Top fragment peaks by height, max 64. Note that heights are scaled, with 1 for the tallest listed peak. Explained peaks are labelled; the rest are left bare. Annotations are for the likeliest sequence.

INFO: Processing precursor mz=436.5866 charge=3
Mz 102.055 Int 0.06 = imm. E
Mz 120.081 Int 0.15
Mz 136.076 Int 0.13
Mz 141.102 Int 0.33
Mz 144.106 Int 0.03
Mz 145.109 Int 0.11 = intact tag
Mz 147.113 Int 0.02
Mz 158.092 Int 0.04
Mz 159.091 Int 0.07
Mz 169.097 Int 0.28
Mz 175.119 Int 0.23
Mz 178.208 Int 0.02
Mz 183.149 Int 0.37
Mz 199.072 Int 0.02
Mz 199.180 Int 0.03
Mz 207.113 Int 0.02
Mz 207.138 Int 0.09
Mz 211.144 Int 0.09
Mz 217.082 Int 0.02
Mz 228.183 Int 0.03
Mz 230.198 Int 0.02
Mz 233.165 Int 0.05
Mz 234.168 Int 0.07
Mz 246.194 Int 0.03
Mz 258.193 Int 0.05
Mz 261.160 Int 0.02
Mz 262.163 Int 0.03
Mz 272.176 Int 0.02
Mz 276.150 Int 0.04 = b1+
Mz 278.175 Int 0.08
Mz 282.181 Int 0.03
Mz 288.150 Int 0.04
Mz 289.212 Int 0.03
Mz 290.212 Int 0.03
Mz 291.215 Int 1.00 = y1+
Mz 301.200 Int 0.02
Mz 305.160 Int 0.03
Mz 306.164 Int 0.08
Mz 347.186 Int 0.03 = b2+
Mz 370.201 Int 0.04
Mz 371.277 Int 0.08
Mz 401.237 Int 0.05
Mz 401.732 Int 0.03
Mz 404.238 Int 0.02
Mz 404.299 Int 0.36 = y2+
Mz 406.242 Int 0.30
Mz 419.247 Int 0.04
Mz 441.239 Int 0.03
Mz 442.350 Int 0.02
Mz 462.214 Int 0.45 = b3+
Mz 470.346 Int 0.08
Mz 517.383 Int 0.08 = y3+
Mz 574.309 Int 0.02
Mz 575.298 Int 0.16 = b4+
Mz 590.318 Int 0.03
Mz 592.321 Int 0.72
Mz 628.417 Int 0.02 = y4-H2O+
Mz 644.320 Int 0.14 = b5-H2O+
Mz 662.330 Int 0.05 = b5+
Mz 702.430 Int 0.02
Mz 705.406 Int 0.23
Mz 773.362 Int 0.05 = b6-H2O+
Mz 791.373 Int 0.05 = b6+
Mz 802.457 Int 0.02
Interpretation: (itraq4)-MADLSELLK(itraq4)
Match confidence: very high
Runners-up: n/a
Modified residues: an iTRAQ 4-plex tag on the N-terminus and an iTRAQ 4-plex tag on K9
Share of listed intensity explained: 37%
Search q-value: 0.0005
From protein: Heme oxygenase 2 (Hmox2, O70252)
Protein positions: 29-37

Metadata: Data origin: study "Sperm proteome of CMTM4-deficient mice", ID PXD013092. The sample comes from Mus musculus. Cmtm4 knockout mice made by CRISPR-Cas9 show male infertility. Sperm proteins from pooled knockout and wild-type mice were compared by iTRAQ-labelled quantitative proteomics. Conditions of this sample: material: sperm; itraq mix: Cmtm4 knockout and wild type. Proteins were subjected to digestion with trypsin. Instrument for these spectra: Q Exactive.